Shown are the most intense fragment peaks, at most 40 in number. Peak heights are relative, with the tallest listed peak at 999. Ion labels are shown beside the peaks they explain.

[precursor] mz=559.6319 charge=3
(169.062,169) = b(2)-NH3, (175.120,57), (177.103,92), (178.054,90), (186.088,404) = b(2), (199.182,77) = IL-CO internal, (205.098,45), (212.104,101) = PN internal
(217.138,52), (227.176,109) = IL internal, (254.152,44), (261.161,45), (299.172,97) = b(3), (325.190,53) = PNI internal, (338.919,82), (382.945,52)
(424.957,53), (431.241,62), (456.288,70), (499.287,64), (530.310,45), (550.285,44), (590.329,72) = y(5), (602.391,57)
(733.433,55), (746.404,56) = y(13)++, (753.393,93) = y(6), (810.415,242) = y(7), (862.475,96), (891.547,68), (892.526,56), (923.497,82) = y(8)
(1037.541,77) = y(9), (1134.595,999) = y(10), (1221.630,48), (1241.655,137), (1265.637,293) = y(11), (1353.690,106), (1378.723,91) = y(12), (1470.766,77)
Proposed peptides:
1) GQILMPNIGYGSNK[Carbamidomethyl]K | 65%
2) GQILMPNIGYGSNKK[Carbamidomethyl] | 5%
3) other | 30%
Same sequence; the site is what is uncertain.
Neutral mass: 1675.874 Da

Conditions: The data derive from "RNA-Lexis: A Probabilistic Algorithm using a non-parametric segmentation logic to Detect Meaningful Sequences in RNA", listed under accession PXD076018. Material from Homo sapiens was analysed. Peptides were produced with trypsin as the protease. Data acquired on Orbitrap Exploris 480. Multiply charged fragments may be listed at their singly charged m/z, since the data were charge-deconvoluted.